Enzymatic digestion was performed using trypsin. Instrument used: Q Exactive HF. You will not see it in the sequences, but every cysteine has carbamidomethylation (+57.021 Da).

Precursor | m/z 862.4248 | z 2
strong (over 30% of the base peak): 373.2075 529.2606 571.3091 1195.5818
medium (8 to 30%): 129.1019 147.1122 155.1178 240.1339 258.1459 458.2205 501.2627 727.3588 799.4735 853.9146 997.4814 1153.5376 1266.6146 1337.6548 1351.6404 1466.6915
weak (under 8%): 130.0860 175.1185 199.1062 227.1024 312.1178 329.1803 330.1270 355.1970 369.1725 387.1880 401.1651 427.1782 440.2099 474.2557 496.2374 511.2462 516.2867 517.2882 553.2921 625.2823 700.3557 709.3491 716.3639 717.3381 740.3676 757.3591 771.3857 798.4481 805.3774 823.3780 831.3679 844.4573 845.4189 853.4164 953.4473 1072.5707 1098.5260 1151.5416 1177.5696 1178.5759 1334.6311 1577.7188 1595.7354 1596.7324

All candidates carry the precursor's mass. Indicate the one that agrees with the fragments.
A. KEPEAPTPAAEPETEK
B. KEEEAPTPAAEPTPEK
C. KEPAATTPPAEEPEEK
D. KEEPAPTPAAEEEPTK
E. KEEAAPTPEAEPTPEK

KEEAAPTPEAEPTPEK, option E.

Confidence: 0.99
Assignments: y1-H2O+ = 129.1019 | y1-NH3+ = 130.0860 | y1+ = 147.1122 | internal PT = 199.1062 | internal PE = 227.1024 | b2-H2O+ = 240.1339 | b2+ = 258.1459 | internal EEA-H2O = 312.1178 | internal EEA = 330.1270 | y3-H2O+ = 355.1970 | b3-H2O+ = 369.1725 | y3+ = 373.2075 | b3+ = 387.1880 | internal EEAA = 401.1651 | internal PEAE = 427.1782 | b4-H2O+ = 440.2099 | b4+ = 458.2205 | y4+ = 474.2557 | internal PTPEA = 496.2374 | a5+ = 501.2627 | b5-H2O+ = 511.2462 | b5+ = 529.2606 | y5-H2O+ = 553.2921 | y5+ = 571.3091 | internal PTPEAE = 625.2823 | y6+ = 700.3557 | b7-H2O+ = 709.3491 | b7+ = 727.3588 | y7+ = 771.3857 | prec-H2O++ = 853.4164 | prec-NH3++ = 853.9146 | b9+ = 953.4473 | y9+ = 997.4814 | y10+ = 1098.5260 | b11+ = 1153.5376 | y11-H2O+ = 1177.5696 | y11+ = 1195.5818 | y12+ = 1266.6146 | b13-NH3+ = 1334.6311 | y13+ = 1337.6548 | b13+ = 1351.6404 | y14+ = 1466.6915 | b15+ = 1577.7188 | y15+ = 1595.7354 | y15+ iso1 = 1596.7324